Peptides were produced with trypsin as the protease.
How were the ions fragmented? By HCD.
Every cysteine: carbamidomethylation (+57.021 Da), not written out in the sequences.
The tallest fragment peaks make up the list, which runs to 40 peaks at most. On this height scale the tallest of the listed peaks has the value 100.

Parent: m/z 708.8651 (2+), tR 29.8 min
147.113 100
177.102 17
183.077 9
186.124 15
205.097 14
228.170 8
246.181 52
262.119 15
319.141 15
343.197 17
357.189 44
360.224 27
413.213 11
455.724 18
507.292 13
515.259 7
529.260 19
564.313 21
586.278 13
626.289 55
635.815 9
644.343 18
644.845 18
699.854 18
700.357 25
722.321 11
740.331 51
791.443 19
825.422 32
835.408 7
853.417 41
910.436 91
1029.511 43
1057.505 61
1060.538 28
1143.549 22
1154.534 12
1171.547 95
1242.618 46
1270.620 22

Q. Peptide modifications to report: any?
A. None to report.

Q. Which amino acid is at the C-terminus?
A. K (lysine).

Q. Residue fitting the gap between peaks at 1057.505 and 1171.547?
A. The gap is 114.042, which matches asparagine (N), residue mass 114.043.

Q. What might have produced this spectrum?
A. EARPGDNIGFNVK
Confidence in the match: 99%

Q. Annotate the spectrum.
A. 147.11 (y1), 177.10 (GF-CO internal), 183.08 (b2-H2O), 205.10 (GF internal), 228.17 (y2-H2O), 246.18 (y2), 262.12 (FN internal), 319.14 (GFN internal), 343.20 (y3-NH3), 357.19 (b3), 360.22 (y3), 455.72 (b9++), 507.29 (y4), 529.26 (b10++), 564.31 (y5), 586.28 (b11++), 626.29 (b6), 635.82 (b12++), 644.34 (y12++), 644.85 (y12++ M+1), 699.85 (parent-H2O++), 700.36 (parent-NH3++), 722.32 (b7-H2O), 740.33 (b7), 791.44 (y7), 825.42 (a8), 835.41 (b8-H2O), 853.42 (b8), 910.44 (b9), 1029.51 (a10), 1057.51 (b10), 1060.54 (y10), 1143.55 (a11), 1171.55 (b11), 1242.62 (a12), 1270.62 (b12)

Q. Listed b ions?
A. b3, b6, b7, b8, b9, b10, b11 and b12.

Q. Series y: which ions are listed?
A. y1, y2, y3, y4, y5, y7, y10 and y12.